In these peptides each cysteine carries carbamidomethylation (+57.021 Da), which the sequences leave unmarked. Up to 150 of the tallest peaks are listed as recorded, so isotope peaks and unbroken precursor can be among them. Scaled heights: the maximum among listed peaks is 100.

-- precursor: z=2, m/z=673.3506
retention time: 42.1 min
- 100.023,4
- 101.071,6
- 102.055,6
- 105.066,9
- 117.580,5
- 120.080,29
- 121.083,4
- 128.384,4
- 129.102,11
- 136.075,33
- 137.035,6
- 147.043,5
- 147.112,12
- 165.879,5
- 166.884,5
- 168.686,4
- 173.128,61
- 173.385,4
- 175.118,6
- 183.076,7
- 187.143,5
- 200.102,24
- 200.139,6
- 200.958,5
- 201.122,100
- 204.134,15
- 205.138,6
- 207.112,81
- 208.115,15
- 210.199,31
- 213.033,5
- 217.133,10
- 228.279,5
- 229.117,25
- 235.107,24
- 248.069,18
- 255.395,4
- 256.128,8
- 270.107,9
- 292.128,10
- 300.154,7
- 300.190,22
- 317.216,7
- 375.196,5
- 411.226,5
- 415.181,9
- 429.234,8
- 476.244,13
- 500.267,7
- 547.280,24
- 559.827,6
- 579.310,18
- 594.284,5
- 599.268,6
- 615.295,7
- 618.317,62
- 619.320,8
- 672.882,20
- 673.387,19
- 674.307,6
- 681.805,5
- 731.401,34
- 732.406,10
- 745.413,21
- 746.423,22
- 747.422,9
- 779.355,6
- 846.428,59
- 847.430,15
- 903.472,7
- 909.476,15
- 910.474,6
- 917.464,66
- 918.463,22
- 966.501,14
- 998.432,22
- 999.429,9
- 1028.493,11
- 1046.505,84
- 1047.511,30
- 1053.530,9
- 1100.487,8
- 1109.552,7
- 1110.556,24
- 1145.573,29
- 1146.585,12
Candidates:
- SLVEADIAATAER	high
Modifications: none; Elemental formula: C56H96N16O22; Calculated mass: 1344.6885 Da; Mass error: -1.4 ppm; Explained intensity: 51%; Cleavages seen: 10 of 12; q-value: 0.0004; From protein: Spectrin beta chain (LOC116290061, A0A6P8HCV3); Observed mass: 1344.687 Da; Peptide ends: one end was not made by the enzyme
Fragment matches:
| m/z | ion |
|---|---|
| 102.055 | imm. E |
| 173.128 | a2 |
| 175.118 | y1 |
| 201.122 | b2 |
| 229.117 | internal-VE |
| 300.154 | internal-VEA |
| 300.190 | b3 |
| 375.196 | y3 |
| 415.181 | internal-VEAD |
| 429.234 | b4 |
| 476.244 | y4 |
| 500.267 | b5 |
| 547.280 | y5 |
| 615.295 | b6 |
| 618.317 | y6 |
| 619.320 | y6 iso1 |
| 731.401 | y7 |
| 732.406 | y7 iso1 |
| 846.428 | y8 |
| 847.430 | y8 iso1 |
| 917.464 | y9 |
| 918.463 | y9 iso1 |
| 1028.493 | y10-H2O |
| 1046.505 | y10 |
| 1047.511 | y10 iso1 |
| 1145.573 | y11 |
| 1146.585 | y11 iso1 |

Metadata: This sample is of Actinia fragacea origin. Conditions of this sample: extract: SDT buffer protein extract, trypsin digest. For digestion, trypsin was used. Acquired on Q Exactive HF.